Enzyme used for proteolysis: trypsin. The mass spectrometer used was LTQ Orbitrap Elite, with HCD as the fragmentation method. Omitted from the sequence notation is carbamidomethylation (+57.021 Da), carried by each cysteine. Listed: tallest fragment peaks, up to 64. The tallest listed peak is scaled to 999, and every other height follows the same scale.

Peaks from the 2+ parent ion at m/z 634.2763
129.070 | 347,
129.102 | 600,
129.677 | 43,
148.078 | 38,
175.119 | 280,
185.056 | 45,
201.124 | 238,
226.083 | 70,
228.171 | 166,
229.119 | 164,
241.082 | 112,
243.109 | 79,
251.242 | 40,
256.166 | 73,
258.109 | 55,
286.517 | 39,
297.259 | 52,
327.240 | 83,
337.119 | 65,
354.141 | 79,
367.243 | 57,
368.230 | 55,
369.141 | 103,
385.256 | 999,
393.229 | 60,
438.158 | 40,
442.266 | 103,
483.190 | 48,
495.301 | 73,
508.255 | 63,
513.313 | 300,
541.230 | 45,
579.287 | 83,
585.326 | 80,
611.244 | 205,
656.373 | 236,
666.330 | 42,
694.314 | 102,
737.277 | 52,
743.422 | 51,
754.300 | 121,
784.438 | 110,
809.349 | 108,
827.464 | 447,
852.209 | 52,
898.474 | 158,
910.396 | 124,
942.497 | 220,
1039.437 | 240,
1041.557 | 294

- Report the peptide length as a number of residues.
  Residue count: 11.

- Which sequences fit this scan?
  VEETDDADAFR, 0.99

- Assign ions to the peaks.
  y1 175.119
a2 201.124
b2 229.119
y3 393.229
y4 508.255
y5 579.287
y6 694.314
y7 809.349
y8 910.396
y9 1039.437

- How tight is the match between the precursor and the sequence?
  Error +1.3 ppm vs. calculated m/z 634.2755.